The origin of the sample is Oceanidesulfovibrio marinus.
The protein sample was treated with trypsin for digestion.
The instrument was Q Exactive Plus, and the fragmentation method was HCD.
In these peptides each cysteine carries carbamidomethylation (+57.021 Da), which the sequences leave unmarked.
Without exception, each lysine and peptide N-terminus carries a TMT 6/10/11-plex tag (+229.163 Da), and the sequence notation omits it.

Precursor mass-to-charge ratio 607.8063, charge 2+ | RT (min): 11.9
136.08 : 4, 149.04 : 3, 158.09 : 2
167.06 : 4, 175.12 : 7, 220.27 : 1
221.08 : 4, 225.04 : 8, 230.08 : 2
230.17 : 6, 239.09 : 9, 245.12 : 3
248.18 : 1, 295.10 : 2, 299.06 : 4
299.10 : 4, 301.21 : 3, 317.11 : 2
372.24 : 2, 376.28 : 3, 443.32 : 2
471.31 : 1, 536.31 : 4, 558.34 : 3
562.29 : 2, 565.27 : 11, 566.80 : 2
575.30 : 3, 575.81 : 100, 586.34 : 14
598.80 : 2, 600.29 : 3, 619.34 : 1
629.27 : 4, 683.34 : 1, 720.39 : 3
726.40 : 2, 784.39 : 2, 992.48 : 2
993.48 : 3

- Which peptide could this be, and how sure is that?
  * AAVDM[Oxidation]GYSR (confidence 99%)

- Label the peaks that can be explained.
  136.08 imm Y | 158.09 y1-NH3 | 175.12 y1 | 230.17 intact tag | 245.12 y2-NH3 | 301.21 b1 | 372.24 b2 | 443.32 a3 | 471.31 b3 | 558.34 a4 | 565.27 y5-CH4SO | 575.81 prec-CH4SO++ | 586.34 b4 | 598.80 prec-H2O++ | 629.27 y5 | 726.40 b6-CH4SO

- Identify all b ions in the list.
  b1, b2, b3 and b4.